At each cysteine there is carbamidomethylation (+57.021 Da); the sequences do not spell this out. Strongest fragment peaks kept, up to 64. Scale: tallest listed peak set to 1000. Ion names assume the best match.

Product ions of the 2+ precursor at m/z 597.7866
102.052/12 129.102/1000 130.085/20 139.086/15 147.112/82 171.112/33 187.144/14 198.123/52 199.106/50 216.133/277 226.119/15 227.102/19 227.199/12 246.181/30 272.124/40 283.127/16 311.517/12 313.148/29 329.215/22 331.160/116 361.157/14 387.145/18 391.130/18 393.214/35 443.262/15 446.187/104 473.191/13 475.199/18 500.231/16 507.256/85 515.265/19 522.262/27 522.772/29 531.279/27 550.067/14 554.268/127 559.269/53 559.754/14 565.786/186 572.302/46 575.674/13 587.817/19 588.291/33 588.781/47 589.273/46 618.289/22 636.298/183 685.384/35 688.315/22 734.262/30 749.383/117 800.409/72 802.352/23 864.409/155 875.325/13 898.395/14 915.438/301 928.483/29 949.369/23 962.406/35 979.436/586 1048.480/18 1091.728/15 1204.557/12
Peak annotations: 147.11 y1, 246.18 y2, 393.21 y3, 507.26 y4, 636.30 y5, 749.38 y6, 864.41 y7, 979.44 y8, 554.27 y9(2+), 216.13 b2, 331.16 b3, 446.19 b4, 559.27 b5, 688.32 b6, 802.35 b7, 475.20 b8(2+), 129.10 y1-H2O, 130.09 y1-NH3, 329.22 y3-CH4SO, 443.26 y4-CH4SO, 572.30 y5-CH4SO, 618.29 y5-H2O, 685.38 y6-CH4SO, 800.41 y7-CH4SO, 915.44 y8-CH4SO, 962.41 y8-NH3, 198.12 b2-H2O, 199.11 b2-NH3, 313.15 b3-H2O, 531.28 a5, 565.79 precursor-CH4SO(2+), 588.78 precursor-H2O(2+), 589.27 precursor-NH3(2+)
Matches:
- SKDDIENM(+15.99)VK 99%
Modifications: oxidation on M8
Matched intensity: 87%
Backbone bonds with an ion: 9 of 9
Protein match: Stress-70 protein, mitochondrial (HSPA9, P38646)
Location: 554-563
Observed mass: 1193.559 Da
Residues whose order the peaks leave open: none

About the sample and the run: Organism(s): Homo sapiens. Ions fragmented via HCD.